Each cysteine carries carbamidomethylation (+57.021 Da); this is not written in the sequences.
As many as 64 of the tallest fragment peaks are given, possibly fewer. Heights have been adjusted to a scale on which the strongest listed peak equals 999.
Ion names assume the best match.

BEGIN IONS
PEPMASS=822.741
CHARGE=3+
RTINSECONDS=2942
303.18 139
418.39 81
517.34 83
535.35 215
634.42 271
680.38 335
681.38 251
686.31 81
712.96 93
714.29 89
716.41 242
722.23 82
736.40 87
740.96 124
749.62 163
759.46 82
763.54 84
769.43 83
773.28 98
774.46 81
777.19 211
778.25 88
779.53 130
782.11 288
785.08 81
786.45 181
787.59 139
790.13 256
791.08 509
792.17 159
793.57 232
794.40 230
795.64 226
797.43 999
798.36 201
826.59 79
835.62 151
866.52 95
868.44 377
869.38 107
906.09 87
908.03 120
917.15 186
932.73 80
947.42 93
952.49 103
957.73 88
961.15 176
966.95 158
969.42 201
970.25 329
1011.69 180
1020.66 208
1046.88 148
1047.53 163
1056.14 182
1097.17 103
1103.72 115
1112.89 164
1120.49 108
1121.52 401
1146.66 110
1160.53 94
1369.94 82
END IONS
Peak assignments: 535.35 (y4); 634.42 (y5 +V); 797.43 (y6 +Y); 868.44 (y7 +A); 969.42 (y8 +T); 906.09 (y15++); 970.25 (y17++ +GA); 680.38 (y18+++ +T); 1056.14 (y19++ +A); 1112.89 (y20++ +L); 749.62 (b14++); 835.62 (b16++ +TA); 917.15 (b17++ +Y); 1097.17 (b20++ +VCT); 1146.66 (b21++ +V); 517.34 (y4-H2O); 952.49 (y8-NH3); 932.73 (y16-H2O++); 961.15 (y17-H2O++); 1011.69 (y18-H2O++); 1103.72 (y20-H2O++); 866.52 (b9-NH3); 791.08 (b15-H2O++); 826.59 (b16-H2O++); 908.03 (b17-H2O++); 957.73 (b18-H2O++); 1020.66 (y18++ or b10); 798.36 (y6 iso1); 869.38 (y7 iso1)
ID: ELLATGAVQHDYAQTAYVCTVR
Assignment confidence: 99%
Formula: C107H168N30O35S | Cleavages seen: 12 of 21 | Organism: Trypanosoma cruzi

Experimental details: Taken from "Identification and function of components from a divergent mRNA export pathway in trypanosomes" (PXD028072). This sample is of Trypanosoma cruzi Dm28c origin. Sample conditions: strain: Dm28c; treatment: pull-down bait TcSub2. The protease here was trypsin. The peptides were measured on LTQ Orbitrap XL ETD. Fragment masses are of low resolution, good to about 0.5 m/z.